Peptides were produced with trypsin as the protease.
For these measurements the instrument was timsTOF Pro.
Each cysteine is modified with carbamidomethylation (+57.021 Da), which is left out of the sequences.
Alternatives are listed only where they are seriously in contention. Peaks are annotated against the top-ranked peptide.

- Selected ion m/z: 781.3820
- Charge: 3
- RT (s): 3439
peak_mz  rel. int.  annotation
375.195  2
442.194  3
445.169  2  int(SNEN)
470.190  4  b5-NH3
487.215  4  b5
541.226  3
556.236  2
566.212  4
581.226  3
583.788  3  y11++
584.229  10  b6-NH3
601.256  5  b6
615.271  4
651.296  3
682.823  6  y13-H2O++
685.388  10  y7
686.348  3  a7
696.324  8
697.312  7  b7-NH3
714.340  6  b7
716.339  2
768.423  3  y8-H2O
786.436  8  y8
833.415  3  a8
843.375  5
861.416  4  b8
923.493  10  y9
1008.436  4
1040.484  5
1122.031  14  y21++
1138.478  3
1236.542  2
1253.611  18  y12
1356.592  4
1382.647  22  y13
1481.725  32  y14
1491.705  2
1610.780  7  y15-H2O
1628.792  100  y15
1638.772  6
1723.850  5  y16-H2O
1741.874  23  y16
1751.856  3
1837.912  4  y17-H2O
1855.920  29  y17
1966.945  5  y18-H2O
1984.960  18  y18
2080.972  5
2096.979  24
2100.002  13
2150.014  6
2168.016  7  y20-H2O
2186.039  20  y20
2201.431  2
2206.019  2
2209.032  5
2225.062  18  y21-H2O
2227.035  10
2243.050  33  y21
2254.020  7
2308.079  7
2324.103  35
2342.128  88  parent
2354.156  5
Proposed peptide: VGSNENIFVESQDHTGGPLDVK
Probability: 0.99
Lower-ranked matches: none close
Mods: none
Calculated mass: 2341.1186 Da
From protein: Complement C3 (LOC115177199, A0A674DTC4)
Location: 38-59